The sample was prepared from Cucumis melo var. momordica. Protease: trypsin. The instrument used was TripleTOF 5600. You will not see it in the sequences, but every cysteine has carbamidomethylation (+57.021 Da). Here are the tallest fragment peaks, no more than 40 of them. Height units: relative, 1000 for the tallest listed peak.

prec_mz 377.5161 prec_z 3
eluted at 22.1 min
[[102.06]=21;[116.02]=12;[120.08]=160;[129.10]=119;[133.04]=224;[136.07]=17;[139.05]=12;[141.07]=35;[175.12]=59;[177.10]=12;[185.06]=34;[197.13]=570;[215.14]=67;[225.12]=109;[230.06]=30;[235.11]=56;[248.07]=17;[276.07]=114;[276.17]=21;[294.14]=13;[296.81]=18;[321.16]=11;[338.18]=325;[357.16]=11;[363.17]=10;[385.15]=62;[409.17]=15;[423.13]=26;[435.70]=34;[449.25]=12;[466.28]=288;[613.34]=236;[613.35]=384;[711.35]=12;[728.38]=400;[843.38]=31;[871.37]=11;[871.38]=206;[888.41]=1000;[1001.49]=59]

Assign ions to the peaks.
| m/z | ion |
|---|---|
| 102.06 | a1 |
| 120.08 | immonium F |
| 133.04 | immonium C(cam) |
| 136.07 | immonium Y |
| 175.12 | y1 |
| 215.14 | a2 |
| 225.12 | b2-H2O |
| 248.07 | int CD-CO |
| 276.07 | int CD |
| 276.17 | int FK |
| 296.81 | y6 3+ |
| 321.16 | y2-NH3 |
| 338.18 | y2 |
| 385.15 | b3-H2O |
| 423.13 | int CDF |
| 435.70 | y6-H2O 2+ |
| 449.25 | y3-NH3 |
| 466.28 | y3 |
| 613.34 | y4 |
| 711.35 | y5-NH3 |
| 728.38 | y5 |
| 871.37 | y6-NH3 |
| 888.41 | y6 |
| 1001.49 | y7 |

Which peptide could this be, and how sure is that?
ELCDFKYR
How sure: confident
Other contenders: -